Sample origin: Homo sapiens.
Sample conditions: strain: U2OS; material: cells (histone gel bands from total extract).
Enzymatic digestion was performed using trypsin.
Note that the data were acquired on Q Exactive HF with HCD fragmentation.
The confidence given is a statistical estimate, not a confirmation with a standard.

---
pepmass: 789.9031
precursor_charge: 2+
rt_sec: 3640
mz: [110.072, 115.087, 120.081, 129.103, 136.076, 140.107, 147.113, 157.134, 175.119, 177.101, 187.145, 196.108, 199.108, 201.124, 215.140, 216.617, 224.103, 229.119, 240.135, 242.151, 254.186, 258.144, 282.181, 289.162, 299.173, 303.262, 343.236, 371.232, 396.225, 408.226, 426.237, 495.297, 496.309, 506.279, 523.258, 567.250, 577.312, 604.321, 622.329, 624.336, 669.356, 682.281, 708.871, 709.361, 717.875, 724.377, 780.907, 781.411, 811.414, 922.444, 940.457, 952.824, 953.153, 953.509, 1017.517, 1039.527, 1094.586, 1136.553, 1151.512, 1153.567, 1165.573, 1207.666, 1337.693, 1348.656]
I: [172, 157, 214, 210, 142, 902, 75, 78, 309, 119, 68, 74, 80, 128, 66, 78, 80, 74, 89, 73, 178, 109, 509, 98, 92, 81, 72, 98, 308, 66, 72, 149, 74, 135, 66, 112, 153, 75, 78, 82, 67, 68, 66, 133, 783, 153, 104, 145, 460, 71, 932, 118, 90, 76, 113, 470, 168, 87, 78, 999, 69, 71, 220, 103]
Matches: {"GSPK[+56.0262]NVESFASMLR": "90%"}
Mods: propionylation on K4
Calculated mass: 1577.7872 Da
Error: +2.8 ppm
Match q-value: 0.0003
Protein: Small ribosomal subunit protein bS1m (MRPS28, Q9Y2Q9)
Residues: 72-85
Taxon: Homo sapiens
Neutral mass: 1577.792 Da
Order taken from the database: G1-S2, S11-L13
Annotation: y1 +R = 175.119; y4 +SML = 506.279; y5 +A = 577.312; y6 +F = 724.377; y7 +S = 811.414; y8 +E = 940.457; y9 +V = 1039.527; y10 +N = 1153.567; y11 +K[+56.0262] = 1337.693; y11(2+) = 669.356; y12(2+) +P = 717.875; b4 = 426.237; y8-H2O = 922.444; y10-NH3 = 1136.553; y12-H2O(2+) = 708.871; y12-NH3(2+) = 709.361; b3-H2O = 224.103; b4-H2O = 408.226; b5-NH3 = 523.258; int. VE-CO = 201.124; int. VE = 229.119; int. PK[+56.0262]-CO = 254.186; int. PK[+56.0262] = 282.181; int. K[+56.0262]N = 299.173; int. PK[+56.0262]N = 396.225; int. PK[+56.0262]NV = 495.297; int. PK[+56.0262]NVE = 624.336; F immonium = 120.081